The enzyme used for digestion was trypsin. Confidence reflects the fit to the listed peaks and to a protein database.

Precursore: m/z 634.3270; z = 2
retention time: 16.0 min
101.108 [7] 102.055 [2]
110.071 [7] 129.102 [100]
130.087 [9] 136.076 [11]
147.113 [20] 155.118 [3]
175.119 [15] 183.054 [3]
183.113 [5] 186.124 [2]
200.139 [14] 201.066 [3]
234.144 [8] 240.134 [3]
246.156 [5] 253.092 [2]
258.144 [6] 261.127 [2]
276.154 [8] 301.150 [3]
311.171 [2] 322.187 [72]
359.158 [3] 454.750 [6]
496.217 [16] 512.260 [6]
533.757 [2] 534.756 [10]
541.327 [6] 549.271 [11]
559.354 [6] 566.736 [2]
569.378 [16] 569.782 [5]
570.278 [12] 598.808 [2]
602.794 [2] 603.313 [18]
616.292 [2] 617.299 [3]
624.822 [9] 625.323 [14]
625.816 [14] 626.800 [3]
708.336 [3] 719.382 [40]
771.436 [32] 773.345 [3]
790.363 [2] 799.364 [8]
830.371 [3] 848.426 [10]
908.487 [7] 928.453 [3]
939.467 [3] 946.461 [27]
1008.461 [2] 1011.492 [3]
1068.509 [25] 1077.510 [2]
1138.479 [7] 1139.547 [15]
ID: KAGYEPGKDFR, 0.99
Mods: none; Elemental formula: C57H86N16O17; Theoretical neutral mass: 1266.6357 Da; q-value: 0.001; Neutral mass: 1266.639 Da
Peak annotations:
- a1, 101.11
- imm(E), 102.06
- imm(Y), 136.08
- y1, 175.12
- b2-NH3, 183.11
- int. GK, 186.12
- b2, 200.14
- b3-NH3, 240.13
- int. GKD, 301.15
- y2, 322.19
- y9^2, 534.76
- b5, 549.27
- y10^2, 570.28
- parent-H2O^2, 625.32
- parent-NH3^2, 625.82
- y6, 719.38
- y7, 848.43
- b9-H2O, 928.45
- b9, 946.46
- y8, 1011.49
- y9, 1068.51
- y10, 1139.55